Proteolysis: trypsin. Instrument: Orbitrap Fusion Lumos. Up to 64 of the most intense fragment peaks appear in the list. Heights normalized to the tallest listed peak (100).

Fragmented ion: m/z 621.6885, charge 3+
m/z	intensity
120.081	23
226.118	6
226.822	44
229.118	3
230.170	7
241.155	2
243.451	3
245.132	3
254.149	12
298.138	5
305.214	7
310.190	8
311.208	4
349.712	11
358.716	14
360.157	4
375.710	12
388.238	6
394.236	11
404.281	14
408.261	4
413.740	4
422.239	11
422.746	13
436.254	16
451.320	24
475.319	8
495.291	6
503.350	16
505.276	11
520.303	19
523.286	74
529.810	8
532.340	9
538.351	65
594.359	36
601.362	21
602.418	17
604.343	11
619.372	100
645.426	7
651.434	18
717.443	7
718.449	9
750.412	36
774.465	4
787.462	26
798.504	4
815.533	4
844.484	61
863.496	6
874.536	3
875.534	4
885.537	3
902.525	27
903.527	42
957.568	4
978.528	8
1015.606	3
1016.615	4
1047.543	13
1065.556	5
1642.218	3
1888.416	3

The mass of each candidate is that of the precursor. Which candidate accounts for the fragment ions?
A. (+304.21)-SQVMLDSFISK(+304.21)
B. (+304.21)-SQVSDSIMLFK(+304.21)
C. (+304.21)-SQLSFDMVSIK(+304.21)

A = (+304.21)-SQVMLDSFISK(+304.21). Matched b and y ions stand at 11 for A, 3 for B and 3 for C.

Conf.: almost certain
Fragment matches: {"y1": 451.320, "y2": 538.351, "y3": 651.434, "y4": 798.504, "y5": 885.537, "b2": 520.303, "b3": 619.372, "b4": 750.412, "b5": 863.496, "b6": 978.528, "b7": 1065.556, "b3-H2O": 601.362, "b7-H2O": 1047.543, "internal-MLD": 360.157, "Imm-F": 120.081, "tag ion": 305.214}